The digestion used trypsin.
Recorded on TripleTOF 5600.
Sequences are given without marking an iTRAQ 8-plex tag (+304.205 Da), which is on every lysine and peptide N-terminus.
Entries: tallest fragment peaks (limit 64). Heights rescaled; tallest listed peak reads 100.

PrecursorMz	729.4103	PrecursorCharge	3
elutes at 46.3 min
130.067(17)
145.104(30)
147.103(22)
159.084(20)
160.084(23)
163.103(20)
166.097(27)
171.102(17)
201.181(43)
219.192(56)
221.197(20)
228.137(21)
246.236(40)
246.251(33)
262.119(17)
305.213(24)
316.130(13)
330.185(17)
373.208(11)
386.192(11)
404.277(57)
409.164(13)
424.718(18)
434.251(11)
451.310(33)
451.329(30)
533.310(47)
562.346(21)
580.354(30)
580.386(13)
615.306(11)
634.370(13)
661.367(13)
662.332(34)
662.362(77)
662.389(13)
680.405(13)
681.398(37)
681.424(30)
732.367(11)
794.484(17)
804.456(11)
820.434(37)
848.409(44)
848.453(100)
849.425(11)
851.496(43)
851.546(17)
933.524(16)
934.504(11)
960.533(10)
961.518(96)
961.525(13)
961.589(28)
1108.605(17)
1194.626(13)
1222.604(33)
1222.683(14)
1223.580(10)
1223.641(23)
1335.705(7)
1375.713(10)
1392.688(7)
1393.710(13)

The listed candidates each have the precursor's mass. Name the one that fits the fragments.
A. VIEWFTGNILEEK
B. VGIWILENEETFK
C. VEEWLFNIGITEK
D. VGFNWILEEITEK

Candidate C.

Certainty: very strong
Matched peaks: y1 at 451.310, y2 at 580.354, y3 at 681.398, y4 at 794.484, y5 at 851.496, b1 at 404.277, b2 at 533.310, b3 at 662.362, b4 at 848.453, b5 at 961.525, b6 at 1108.605, b7 at 1222.604, b8 at 1335.705, y2-H2O at 562.346, y9-NH3 2+ at 661.367, b9-NH3 at 1375.713, a3 at 634.370, a5 at 933.524